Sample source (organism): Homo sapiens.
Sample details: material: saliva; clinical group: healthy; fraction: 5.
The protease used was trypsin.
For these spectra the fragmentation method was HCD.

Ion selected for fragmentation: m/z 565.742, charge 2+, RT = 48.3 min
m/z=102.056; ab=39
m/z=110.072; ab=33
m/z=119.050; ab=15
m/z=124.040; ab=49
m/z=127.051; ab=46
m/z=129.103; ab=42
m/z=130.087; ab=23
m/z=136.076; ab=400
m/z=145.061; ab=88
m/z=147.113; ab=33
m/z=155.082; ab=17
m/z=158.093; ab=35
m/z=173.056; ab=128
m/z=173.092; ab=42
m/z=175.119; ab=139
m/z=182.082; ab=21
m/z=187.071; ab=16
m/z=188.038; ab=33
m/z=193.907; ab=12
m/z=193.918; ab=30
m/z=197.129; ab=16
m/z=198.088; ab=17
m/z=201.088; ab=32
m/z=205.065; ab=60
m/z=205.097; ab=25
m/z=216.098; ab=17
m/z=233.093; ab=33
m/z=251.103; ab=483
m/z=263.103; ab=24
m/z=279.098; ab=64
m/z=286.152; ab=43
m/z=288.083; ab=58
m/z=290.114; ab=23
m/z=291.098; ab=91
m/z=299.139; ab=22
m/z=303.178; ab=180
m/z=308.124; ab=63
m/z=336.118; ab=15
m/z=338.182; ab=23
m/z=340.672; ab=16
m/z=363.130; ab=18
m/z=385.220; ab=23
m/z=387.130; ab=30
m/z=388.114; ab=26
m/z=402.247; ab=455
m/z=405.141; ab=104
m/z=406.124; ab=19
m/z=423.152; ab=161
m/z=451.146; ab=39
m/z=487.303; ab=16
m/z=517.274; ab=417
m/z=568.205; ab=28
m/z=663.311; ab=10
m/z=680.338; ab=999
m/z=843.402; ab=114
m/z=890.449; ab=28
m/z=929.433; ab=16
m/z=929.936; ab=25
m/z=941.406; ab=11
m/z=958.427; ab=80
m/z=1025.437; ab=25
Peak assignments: 175.119 -> y1 | 303.178 -> y3 | 402.247 -> y4 | 517.274 -> y5 | 680.338 -> y6 | 340.672 -> y6++ | 843.402 -> y7 | 958.427 -> y8 | 173.056 -> b2 | 288.083 -> b3 | 451.146 -> b4 | 158.093 -> y1-NH3 | 286.152 -> y3-NH3 | 385.220 -> y4-NH3 | 663.311 -> y6-NH3 | 941.406 -> y8-NH3 | 145.061 -> a2 | 423.152 -> a4 | 251.103 -> int N(deam)Y-CO | 279.098 -> int N(deam)Y | 336.118 -> int GN(deam)Y | 136.076 -> Imm-Y
What it could be: {"DGN(deam)YYDVGAR": 0.99}
Formula: C48H67N13O19
Backbone bonds with an ion: 7 of 9
Organism: Homo sapiens
Neutral mass: 1129.469 Da